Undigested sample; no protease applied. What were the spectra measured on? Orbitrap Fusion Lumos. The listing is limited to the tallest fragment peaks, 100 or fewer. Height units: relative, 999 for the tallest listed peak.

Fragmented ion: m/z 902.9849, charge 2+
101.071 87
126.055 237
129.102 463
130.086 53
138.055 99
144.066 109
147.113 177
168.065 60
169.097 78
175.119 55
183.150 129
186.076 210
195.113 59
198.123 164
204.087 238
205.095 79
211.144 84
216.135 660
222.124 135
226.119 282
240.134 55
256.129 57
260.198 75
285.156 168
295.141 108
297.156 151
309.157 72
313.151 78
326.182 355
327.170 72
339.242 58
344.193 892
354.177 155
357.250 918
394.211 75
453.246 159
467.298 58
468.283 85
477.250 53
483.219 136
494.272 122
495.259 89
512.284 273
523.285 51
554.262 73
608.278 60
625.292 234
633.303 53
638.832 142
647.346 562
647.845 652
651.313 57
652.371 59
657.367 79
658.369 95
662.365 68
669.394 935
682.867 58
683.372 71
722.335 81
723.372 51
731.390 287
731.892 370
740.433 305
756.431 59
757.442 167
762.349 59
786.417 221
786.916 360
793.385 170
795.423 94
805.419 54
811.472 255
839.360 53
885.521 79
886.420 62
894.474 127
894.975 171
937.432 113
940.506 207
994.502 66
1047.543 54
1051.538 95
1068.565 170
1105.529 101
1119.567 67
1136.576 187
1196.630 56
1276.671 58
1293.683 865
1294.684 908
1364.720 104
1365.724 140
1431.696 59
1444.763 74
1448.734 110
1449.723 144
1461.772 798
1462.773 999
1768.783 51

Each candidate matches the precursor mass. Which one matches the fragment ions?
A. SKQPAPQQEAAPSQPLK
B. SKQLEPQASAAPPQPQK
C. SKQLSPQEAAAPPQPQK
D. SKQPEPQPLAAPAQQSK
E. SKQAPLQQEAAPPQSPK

A.

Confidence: very strong
Fragment annotation: y1 +K 147.113 | y2 +L 260.198 | y3 +P 357.250 | y6 +PSQ 669.394 | y7 +A 740.433 | y8 +A 811.472 | y9 +E 940.506 | y10 +Q 1068.565 | y11 +Q 1196.630 | y12 +P 1293.683 | y12++ 647.346 | y13 +A 1364.720 | y13++ 682.867 | y14 +P 1461.772 | y14++ 731.390 | y15++ +Q 795.423 | b2 +SK 216.135 | b3 +Q 344.193 | b5 +PA 512.284 | b9 994.502 | b11 +AA 1136.576 | y1-H2O 129.102 | y1-NH3 130.086 | y3-H2O 339.242 | y4-H2O 467.298 | y4-NH3 468.283 | y6-NH3 652.371 | y10-NH3 1051.538 | y12-NH3++ 638.832 | y15-H2O++ 786.417 | b2-H2O 198.123 | b3-H2O 326.182 | b3-NH3 327.170 | b5-H2O 494.272 | b5-NH3 495.259 | b14-NH3 1431.696 | precursor-NH3++ 894.474 | internal-PA 169.097 | internal-PL-CO 183.150 | internal-PL 211.144 | internal-QP 226.119 | internal-AAP 240.134 | internal-APS 256.129 | internal-PSQ-H2O 295.141 | internal-QPA 297.156 | internal-PSQ 313.151 | internal-PQQ 354.177 | internal-QPAP 394.211 | internal-PQQE 483.219 | internal-PSQPL 523.285 | internal-PQQEA 554.262 | internal-PQQEAA 625.292 | internal-PAPQQE 651.313 | imm(Q) 101.071 | y12++ iso1 647.845 | y13++ iso1 683.372 | y14++ iso1 731.892 | y15-H2O++ iso1 786.916 | precursor-NH3++ iso1 894.975 | y12 iso1 1294.684 | y13 iso1 1365.724 | y14 iso1 1462.773